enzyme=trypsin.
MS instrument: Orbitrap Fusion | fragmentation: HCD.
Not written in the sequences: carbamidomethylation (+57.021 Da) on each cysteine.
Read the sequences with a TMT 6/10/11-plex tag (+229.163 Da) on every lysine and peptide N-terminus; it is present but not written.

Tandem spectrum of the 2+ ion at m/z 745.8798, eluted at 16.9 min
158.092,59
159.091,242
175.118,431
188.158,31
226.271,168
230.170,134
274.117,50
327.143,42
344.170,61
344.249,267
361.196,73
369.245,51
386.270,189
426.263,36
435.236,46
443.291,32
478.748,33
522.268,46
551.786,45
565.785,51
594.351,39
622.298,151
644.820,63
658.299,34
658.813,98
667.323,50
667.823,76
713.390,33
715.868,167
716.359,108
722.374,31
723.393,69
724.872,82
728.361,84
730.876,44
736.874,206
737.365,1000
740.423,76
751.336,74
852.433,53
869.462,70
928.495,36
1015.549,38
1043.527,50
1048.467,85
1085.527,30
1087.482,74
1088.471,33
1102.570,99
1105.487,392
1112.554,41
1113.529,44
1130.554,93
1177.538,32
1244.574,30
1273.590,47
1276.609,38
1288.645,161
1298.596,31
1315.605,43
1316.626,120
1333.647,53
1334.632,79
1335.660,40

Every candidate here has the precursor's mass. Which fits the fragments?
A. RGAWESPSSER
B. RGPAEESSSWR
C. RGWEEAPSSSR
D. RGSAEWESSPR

Selected: B, RGPAEESSSWR.

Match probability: 0.99
Peak assignments:
158.09: y1-NH3
159.09: imm W
175.12: y1
230.17: whole tag
274.12: internal SW
344.17: y2-NH3
361.20: y2
386.27: b1
426.26: b2-NH3
435.24: b6^2
443.29: b2
478.75: b7^2
522.27: b8^2
565.79: b9^2
594.35: b4-NH3
622.30: y5
723.39: b5-NH3
736.87: precursor-H2O^2
737.37: precursor-NH3^2
740.42: b5
751.34: y6
852.43: b6-NH3
869.46: b6
1043.53: b8
1048.47: y9
1087.48: y10-H2O
1088.47: y10-NH3
1102.57: a9
1105.49: y10
1112.55: b9-H2O
1113.53: b9-NH3
1130.55: b9
1288.65: a10
1316.63: b10